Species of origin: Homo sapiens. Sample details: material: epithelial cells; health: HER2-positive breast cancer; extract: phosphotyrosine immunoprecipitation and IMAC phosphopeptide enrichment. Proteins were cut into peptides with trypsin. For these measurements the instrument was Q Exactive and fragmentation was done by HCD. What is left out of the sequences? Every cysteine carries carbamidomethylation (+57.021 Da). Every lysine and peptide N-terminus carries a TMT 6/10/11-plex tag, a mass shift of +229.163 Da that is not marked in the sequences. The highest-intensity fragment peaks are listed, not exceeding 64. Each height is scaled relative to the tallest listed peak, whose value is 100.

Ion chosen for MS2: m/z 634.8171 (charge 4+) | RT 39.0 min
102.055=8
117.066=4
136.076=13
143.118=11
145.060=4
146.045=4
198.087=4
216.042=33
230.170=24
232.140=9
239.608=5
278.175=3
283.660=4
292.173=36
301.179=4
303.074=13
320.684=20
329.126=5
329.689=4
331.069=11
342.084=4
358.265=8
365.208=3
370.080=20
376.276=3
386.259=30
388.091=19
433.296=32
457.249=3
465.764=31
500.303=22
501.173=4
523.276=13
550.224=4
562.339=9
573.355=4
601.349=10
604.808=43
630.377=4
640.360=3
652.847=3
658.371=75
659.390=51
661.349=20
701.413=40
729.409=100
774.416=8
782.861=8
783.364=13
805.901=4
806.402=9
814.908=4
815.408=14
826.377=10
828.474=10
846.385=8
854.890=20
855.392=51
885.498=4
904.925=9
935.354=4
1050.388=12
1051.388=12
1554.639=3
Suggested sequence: GVNTGAVGSY(ph)IYDRDPEGK (good, 90%) / GVNTGAVGS(ph)YIYDRDPEGK (speculative, 10%)
The fragments leave the site open.
Error: -0.8 ppm
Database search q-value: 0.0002
Species: Homo sapiens
Precursor neutral mass: 2535.239 Da
Order not shown by the fragments: G1-V2
Peak identities, assuming the first:
m/z 102.055: Imm-E
m/z 117.066: int. GS-CO
m/z 136.076: Imm-Y
m/z 145.060: int. GS
m/z 216.042: Imm-Y(ph)
m/z 230.170: whole tag
m/z 303.074: int. SY(ph)-CO
m/z 331.069: int. SY(ph)
m/z 358.265: a2
m/z 370.080: int. GSY(ph)-H2O
m/z 376.276: y1
m/z 386.259: b2
m/z 388.091: int. GSY(ph)
m/z 433.296: y2
m/z 457.249: y6-NH3++
m/z 465.764: y6++
m/z 500.303: b3
m/z 501.173: int. GSY(ph)I
m/z 523.276: y7++
m/z 550.224: int. YDRD
m/z 562.339: y3
m/z 573.355: a4
m/z 601.349: b4
m/z 604.808: y8++
m/z 630.377: a5
m/z 640.360: b5-H2O
m/z 658.371: b5
m/z 659.390: y4
m/z 661.349: y9++
m/z 701.413: a6
m/z 729.409: b6
m/z 774.416: y5
m/z 782.861: y10++
m/z 783.364: y10++ 13C
m/z 826.377: y11++
m/z 828.474: b7
m/z 846.385: y12-NH3++
m/z 854.890: y12++
m/z 885.498: b8